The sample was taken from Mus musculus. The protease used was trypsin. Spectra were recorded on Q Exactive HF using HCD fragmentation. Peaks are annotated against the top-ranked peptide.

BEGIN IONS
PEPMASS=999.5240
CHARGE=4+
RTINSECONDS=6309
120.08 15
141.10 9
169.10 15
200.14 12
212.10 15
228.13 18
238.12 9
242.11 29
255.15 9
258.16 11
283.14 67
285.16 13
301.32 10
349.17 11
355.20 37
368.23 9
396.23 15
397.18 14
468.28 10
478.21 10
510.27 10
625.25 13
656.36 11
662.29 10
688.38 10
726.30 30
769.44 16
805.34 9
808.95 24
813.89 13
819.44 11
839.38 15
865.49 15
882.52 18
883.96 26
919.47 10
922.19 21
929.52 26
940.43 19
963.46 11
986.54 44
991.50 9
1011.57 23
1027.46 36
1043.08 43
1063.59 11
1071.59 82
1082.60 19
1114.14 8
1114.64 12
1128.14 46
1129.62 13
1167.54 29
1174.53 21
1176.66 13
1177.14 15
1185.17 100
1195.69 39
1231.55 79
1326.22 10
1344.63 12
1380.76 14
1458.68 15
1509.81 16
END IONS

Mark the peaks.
[(1185.17, "b20++"), (1071.59, "b18++"), (1231.55, "y11+"), (283.14, "int NPA"), (1128.14, "b19++"), (986.54, "b16++"), (1043.08, "b17++"), (355.20, "b3+"), (1027.46, "y9+"), (726.30, "y6+"), (242.11, "b2+"), (929.52, "b15++"), (808.95, "b13++"), (922.19, "b24+++"), (1174.53, "y10+"), (940.43, "y8+"), (228.13, "int NL"), (212.10, "int NP"), (865.49, "b14++"), (120.08, "immonium F"), (169.10, "int PA"), (1458.68, "y13+"), (839.38, "y7+"), (396.23, "int INPA"), (397.18, "int NPAN"), (285.16, "int NLG"), (625.25, "y5+"), (813.89, "y15++"), (200.14, "int NL-CO"), (1344.63, "y12+"), (963.46, "y9-CH4SO+"), (349.17, "y3+"), (478.21, "y4+"), (662.29, "y6-CH4SO+"), (688.38, "b11++"), (1326.22, "b23++"), (468.28, "b4+"), (141.10, "int PA-CO")]

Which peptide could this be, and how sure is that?
1. (ac)-AQILPIRFQEHLQLQNLGINPANIGFSTLTM(ox)ESDK, probability 0.99

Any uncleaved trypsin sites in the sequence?
1; cleavage was missed after R7.

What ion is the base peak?
At m/z 1185.17 the ion is b20++, which denotes the first 20 residues (AQILPIRFQEHLQLQNLGIN), charge 2+.